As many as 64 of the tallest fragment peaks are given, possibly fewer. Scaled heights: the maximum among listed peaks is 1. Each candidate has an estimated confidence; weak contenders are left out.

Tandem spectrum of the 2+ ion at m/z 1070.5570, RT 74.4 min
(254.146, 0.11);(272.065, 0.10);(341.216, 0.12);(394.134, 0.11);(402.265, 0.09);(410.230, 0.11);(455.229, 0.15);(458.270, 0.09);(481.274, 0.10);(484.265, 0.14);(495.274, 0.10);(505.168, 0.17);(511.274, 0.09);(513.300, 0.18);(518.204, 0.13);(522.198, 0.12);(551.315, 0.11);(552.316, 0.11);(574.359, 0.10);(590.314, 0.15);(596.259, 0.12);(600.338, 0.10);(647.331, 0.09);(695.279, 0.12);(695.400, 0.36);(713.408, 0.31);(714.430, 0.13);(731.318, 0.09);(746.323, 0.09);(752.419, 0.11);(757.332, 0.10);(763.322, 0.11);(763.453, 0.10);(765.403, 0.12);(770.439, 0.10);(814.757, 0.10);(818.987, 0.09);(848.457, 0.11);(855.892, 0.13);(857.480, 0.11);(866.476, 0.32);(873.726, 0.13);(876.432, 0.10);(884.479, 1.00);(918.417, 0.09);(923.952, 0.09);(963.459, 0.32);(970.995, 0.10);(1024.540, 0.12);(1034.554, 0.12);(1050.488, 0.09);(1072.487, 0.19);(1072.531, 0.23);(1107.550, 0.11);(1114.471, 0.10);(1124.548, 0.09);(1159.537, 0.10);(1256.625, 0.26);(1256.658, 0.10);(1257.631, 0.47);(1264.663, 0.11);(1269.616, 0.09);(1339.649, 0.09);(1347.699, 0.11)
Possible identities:
* VQLATSIGNPPVSLLQQC(+57.02)TN: 0.99
Formula: C91H154N26O31S | Calculated mass: 2139.0994 Da | Mass error: +0.0 ppm | Explained intensity: 41% | Backbone bonds with an ion: 10 of 19 | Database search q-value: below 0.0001 | Source protein: General vesicular transport factor p115 (USO1, O60763) | Protein positions: 461-480 | Organism: Homo sapiens | Residues whose order the peaks leave open: V1-L3, A4-T5, P10-V12, L14-Q16, C18-N20
Labelled peaks: 394.134 y3; 522.198 y4; 876.432 y7; 963.459 y8; 1256.625 y11; 341.216 b3; 513.300 b5; 600.338 b6; 713.408 b7; 770.439 b8; 884.479 b9; 505.168 y4-17; 746.323 y6-17; 695.400 b7-18; 752.419 b8-18; 866.476 b9-18; 518.204 QQC(+57.02)T internal

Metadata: Sampled organism(s): Homo sapiens. Sample conditions: material: esophagogastric junction tissue. Digest: trypsin. Instrument for these spectra: autoflex.